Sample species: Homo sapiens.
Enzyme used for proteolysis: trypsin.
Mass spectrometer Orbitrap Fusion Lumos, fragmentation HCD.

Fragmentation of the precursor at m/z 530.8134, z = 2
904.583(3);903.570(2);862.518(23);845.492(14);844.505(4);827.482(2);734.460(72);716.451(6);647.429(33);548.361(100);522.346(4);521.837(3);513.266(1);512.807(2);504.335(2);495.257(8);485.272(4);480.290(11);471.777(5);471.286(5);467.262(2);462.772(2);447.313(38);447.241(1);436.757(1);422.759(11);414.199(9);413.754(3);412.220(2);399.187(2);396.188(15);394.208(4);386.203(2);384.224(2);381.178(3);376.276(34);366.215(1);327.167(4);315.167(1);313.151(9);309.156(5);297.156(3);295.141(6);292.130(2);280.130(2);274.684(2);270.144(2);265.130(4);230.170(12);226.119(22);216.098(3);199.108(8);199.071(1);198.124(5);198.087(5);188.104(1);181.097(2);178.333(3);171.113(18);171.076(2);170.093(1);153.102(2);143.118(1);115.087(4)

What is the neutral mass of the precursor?
1059.612 Da; that is (m/z − 1.00728) times 2.

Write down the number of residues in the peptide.
Length: 8 residues.

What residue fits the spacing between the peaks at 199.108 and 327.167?
The residue mass of glutamine (Q) is 128.059, which matches the gap of 128.059.

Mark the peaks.
171.113 [a2+], 181.097 [b2-H2O+], 188.104 [int QS-CO], 198.087 [int QS-H2O], 198.124 [int PQ-CO], 199.108 [b2+], 216.098 [int QS], 226.119 [int PQ], 230.170 [tag ion], 295.141 [int PQS-H2O], 297.156 [int QSV-H2O], 309.156 [b3-H2O+], 313.151 [int PQS], 315.167 [int QSV], 327.167 [b3+], 376.276 [y1+], 386.203 [a4+], 396.188 [b4-H2O+], 412.220 [int PQSV], 414.199 [b4+], 422.759 [y6-H2O++], 447.313 [y2+], 471.286 [y7-H2O++], 471.777 [y7-NH3++], 480.290 [y7++], 485.272 [a5+], 495.257 [b5-H2O+], 513.266 [b5+], 548.361 [y3+], 647.429 [y4+], 716.451 [y5-H2O+], 734.460 [y5+], 844.505 [y6-H2O+], 845.492 [y6-NH3+], 862.518 [y6+]

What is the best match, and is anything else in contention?
TPQSVTAK[TMT6plex]
Posterior probability: 99%
Runners-up: nothing close

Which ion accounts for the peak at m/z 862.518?
The peak at m/z 862.518 belongs to y6+, i.e. the last 6 residues (QSVTAK), charge 1+.